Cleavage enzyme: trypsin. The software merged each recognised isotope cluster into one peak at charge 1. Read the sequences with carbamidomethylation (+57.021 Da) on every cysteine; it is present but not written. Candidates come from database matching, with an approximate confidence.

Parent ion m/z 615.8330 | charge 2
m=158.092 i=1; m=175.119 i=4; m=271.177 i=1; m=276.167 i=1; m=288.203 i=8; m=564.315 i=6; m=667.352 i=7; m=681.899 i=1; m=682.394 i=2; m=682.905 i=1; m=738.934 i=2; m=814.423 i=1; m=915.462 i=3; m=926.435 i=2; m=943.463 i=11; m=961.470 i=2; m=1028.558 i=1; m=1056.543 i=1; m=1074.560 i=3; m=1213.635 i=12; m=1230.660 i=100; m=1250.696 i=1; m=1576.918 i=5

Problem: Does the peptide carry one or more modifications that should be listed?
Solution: No.

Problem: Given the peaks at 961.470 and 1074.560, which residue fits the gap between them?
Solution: Gap 113.090: leucine or isoleucine (L/I), residue mass 113.084.

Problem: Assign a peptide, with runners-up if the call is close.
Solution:
#1 RLGPQDFELR (0.99)

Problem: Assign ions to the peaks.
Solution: 158.092 -> y1-NH3, 175.119 -> y1, 271.177 -> y2-NH3, 288.203 -> y2, 564.315 -> y4, 667.352 -> b6, 814.423 -> b7, 926.435 -> b8-NH3, 943.463 -> b8, 961.470 -> y8, 1028.558 -> a9, 1056.543 -> b9, 1074.560 -> y9, 1230.660 -> precursor

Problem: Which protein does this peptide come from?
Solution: Ribosomal protein S6 kinase (S6K1, A0A9E8D139, Spodoptera frugiperda), residues 70 to 79 (not unique: other genes encoding it, 2).